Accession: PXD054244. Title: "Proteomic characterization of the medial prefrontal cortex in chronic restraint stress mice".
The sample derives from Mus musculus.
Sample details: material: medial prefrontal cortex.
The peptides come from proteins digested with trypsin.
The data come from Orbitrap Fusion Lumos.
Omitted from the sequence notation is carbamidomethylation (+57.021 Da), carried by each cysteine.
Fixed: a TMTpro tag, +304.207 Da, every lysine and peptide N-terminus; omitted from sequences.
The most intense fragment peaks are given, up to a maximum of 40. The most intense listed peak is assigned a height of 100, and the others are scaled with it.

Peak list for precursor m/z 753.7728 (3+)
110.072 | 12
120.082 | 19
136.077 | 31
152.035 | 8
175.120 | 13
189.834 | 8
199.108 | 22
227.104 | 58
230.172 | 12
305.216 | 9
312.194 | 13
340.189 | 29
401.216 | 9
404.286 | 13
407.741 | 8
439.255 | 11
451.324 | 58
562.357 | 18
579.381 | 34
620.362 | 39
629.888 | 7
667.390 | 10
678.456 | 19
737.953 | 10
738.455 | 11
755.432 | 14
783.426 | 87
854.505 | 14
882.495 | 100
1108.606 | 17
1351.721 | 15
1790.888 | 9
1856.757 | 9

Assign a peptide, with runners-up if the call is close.
VSEYVPEIVNFVQK
Certainty: very high

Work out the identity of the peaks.
451.32 = y1 | 579.38 = y2 | 678.46 = y3 | 404.29 = b1 | 620.36 = b3 | 783.43 = b4 | 882.50 = b5 | 562.36 = y2-NH3 | 755.43 = a4 | 854.51 = a5 | 199.11 = int PE-CO | 227.10 = int PE | 340.19 = int PEI | 120.08 = immonium F | 136.08 = immonium Y | 305.22 = whole tag